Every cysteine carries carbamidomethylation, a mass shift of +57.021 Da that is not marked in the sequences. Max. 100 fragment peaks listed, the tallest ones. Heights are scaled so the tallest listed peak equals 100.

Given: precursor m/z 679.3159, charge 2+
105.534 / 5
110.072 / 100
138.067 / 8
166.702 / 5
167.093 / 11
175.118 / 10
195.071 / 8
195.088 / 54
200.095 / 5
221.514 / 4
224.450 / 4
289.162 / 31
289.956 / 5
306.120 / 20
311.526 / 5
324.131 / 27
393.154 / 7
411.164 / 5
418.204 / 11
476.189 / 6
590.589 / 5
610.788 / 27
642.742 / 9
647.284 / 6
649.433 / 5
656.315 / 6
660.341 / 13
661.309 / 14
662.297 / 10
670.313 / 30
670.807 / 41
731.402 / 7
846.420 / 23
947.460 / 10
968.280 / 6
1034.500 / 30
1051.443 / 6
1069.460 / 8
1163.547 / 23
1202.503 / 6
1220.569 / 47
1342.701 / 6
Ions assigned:
mz,ion
175.118,y1 +R
289.162,y2 +N
418.204,y3 +E
660.341,y5 +NK
846.420,y6 +W
947.460,y7 +T
1034.500,y8 +S
1163.547,y9 +E
1220.569,y10 +G
610.788,y10^2
195.088,b2 +HG
324.131,b3 +E
411.164,b4 +S
1069.460,b9
306.120,b3-H2O
393.154,b4-H2O
1051.443,b9-H2O
167.093,a2
670.313,precursor-H2O^2
670.807,precursor-NH3^2
110.072,imm. H
Sequence: HGESTWNKENR
Conf.: 99%
Molecular formula: C56H84N20O20
Error: +0.1 ppm
Explained intensity: 80%
Cleavages seen: 9 of 10
Protein match: 2,3-bisphosphoglycerate-dependent phosphoglycerate mutase (gpmA, Q2T1H5)
Measured neutral mass: 1356.617 Da

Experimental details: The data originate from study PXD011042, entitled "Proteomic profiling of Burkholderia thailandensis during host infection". Species listed for the study: Homo sapiens and Burkholderia thailandensis. Sample details: extract: total lysate (input); fraction: gel band 9. Digestion of the proteins employed trypsin. Run on Q Exactive.